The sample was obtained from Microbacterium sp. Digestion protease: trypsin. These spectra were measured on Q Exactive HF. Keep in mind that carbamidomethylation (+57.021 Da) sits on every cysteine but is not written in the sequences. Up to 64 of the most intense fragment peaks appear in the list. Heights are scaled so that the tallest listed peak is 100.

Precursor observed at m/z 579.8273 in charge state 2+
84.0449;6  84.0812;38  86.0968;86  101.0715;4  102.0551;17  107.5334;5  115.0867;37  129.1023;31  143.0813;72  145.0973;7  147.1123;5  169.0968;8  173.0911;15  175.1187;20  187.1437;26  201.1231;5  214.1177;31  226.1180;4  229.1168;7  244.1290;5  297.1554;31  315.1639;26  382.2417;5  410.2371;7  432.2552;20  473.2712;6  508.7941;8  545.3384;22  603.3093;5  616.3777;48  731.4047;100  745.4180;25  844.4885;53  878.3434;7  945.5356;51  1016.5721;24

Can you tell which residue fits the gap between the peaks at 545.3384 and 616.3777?
The interval measures 71.0393 and matches alanine (A), residue mass 71.0371.

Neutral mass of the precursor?
M = (m/z − 1.00728) × 2 = 1157.640 Da.

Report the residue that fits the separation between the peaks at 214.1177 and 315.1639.
A difference of 101.0462 is observed; it matches threonine (T), residue mass 101.0477.

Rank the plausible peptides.
AAATIDALREK
Confidence: confident
Close rivals: none found

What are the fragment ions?
84.0449 = immonium E-H2O; 84.0812 = immonium K-NH3; 86.0968 = immonium L/I; 102.0551 = immonium E; 115.0867 = a2; 129.1023 = y1-H2O; 143.0813 = b2; 145.0973 = internal AT-CO; 147.1123 = y1; 173.0911 = internal AT; 201.1231 = internal ID-CO; 214.1177 = b3; 226.1180 = internal AAT-H2O; 229.1168 = internal ID; 244.1290 = internal AAT; 297.1554 = b4-H2O; 315.1639 = b4; 410.2371 = b5-H2O; 432.2552 = y3; 473.2712 = y8++; 508.7941 = y9++; 545.3384 = y4; 616.3777 = y5; 731.4047 = y6; 844.4885 = y7; 945.5356 = y8; 1016.5721 = y9

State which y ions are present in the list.
y1, y3, y4, y5, y6, y7, y8 and y9.